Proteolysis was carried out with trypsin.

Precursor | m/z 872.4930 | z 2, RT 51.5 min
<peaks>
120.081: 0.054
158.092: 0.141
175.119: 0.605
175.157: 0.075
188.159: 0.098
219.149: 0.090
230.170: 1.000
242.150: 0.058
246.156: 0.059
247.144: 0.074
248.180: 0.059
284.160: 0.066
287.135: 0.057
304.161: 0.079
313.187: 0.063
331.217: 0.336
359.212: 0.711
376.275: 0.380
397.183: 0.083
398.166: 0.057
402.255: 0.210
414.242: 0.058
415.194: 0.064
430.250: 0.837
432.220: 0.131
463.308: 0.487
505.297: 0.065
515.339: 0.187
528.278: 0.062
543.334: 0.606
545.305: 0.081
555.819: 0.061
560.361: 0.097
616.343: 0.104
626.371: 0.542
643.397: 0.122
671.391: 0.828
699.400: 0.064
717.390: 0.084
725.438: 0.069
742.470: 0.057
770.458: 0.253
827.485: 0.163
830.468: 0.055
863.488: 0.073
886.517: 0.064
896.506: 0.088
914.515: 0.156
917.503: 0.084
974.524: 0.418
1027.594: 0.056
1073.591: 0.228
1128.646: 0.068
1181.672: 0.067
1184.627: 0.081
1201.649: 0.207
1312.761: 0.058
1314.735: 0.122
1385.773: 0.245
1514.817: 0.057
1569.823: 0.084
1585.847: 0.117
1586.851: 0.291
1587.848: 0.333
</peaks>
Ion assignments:
| m/z | ion |
|---|---|
| 230.170 | whole tag |
| 430.250 | b2 |
| 671.391 | b4 |
| 359.212 | b1 |
| 543.334 | b3 |
| 175.119 | y1 |
| 974.524 | y9 |
| 331.217 | a1 |
| 770.458 | b5 |
| 1385.773 | y13 |
| 1073.591 | y10 |
| 402.255 | a2 |
| 1201.649 | y11 |
| 515.339 | a3 |
| 827.485 | b6 |
| 914.515 | b7 |
| 158.092 | y1-NH3 |
| 432.220 | y3 |
| 643.397 | a4 |
| 1314.735 | y12 |
| 616.343 | y5 |
| 896.506 | b7-H2O |
| 917.503 | y8 |
| 717.390 | y6 |
| 1184.627 | y11-NH3 |
| 545.305 | y4 |
| 304.161 | y2 |
| 863.488 | p-H2O²⁺ |
| 1128.646 | b9 |
| 1181.672 | b10-H2O |
| 415.194 | y3-NH3 |
| 886.517 | a7 |
| 313.187 | internal-ALQ |
| 528.278 | y4-NH3 |
| 1312.761 | b11 |
| 242.150 | internal-LQ |
| 287.135 | y2-NH3 |
| 742.470 | a5 |
| 1027.594 | b8 |
| 830.468 | y7 |
Possible peptides:
- [TMT6plex]-EALQVGSLTAIQER, secure, 99%
Mods: a TMT 6/10/11-plex tag on the N-terminus
Formula: C72[13C]4H131N20[15N]O25
Theoretical neutral mass: 1742.9730 Da
Precursor error: -0.9 ppm
Measured neutral mass: 1742.971 Da